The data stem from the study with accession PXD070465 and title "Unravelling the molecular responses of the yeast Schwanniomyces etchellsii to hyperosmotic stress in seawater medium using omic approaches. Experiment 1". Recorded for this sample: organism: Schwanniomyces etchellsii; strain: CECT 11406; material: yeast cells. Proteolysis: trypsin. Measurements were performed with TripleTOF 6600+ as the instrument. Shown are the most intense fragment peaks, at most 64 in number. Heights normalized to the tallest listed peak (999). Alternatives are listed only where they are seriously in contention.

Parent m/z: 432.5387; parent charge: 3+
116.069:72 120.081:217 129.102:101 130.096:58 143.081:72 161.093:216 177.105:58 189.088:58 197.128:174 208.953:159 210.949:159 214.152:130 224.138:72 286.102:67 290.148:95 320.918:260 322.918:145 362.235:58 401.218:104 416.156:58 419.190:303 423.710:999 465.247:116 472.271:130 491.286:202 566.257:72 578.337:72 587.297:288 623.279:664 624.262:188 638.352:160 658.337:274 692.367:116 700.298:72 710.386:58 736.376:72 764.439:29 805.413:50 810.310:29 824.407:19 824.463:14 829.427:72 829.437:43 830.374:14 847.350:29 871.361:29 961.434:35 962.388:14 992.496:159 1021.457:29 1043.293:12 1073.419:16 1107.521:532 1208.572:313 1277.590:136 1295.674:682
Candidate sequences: {"STDYHNLGFNK": 0.50, "STDYHNIGFNK": 0.50}
I/L variants: identical fragment masses.
Neutral mass: 1294.594 Da
Ion assignments under the best match: 465.247 is y4; 578.337 is y5 +L; 692.367 is y6 +N; 829.427 is y7 +H; 992.496 is y8 +Y; 1107.521 is y9 +D; 1208.572 is y10 +T; 189.088 is b2 +ST; 129.102 is y1-H2O; 286.102 is b3-H2O; 871.361 is b8-NH3; 566.257 is b10-H2O++; 161.093 is a2; 416.156 is int. DYH; 120.081 is Imm-F